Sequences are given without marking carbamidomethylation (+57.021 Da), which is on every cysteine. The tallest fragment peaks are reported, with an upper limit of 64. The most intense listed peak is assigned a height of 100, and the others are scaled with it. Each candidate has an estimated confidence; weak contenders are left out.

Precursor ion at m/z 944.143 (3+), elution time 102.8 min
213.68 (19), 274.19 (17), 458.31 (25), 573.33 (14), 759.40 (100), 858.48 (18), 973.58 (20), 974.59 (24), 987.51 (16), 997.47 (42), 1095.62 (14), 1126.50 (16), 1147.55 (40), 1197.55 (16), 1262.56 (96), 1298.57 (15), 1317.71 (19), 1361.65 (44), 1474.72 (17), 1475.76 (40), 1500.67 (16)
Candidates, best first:
1) ATTIASGAVIGPDTTLVDCEVGEDAIVR | high, 90%
Mods: only the fixed ones; Explained intensity: 62%; Backbone bonds with an ion: 10 of 27; Observed mass: 2829.407 Da
Interpreted peaks:
213.68 19 none
274.19 17 y2
458.31 25 y4
573.33 14 y5
759.40 100 y7
858.48 18 y8
973.58 20 none
974.59 24 none
987.51 16 y9
997.47 42 none
1095.62 14 none
1126.50 16 none
1147.55 40 y10
1197.55 16 none
1262.56 96 y11
1298.57 15 none
1317.71 19 none
1361.65 44 y12
1474.72 17 y13
1475.76 40 none
1500.67 16 none

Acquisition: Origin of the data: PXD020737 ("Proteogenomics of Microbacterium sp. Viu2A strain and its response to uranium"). The origin of the sample is Microbacterium sp. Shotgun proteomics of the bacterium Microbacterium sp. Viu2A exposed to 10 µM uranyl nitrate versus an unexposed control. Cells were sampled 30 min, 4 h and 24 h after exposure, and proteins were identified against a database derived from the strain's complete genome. Recorded for this sample: strain: Viu2A. The digesting enzyme was trypsin. Run on Q Exactive HF.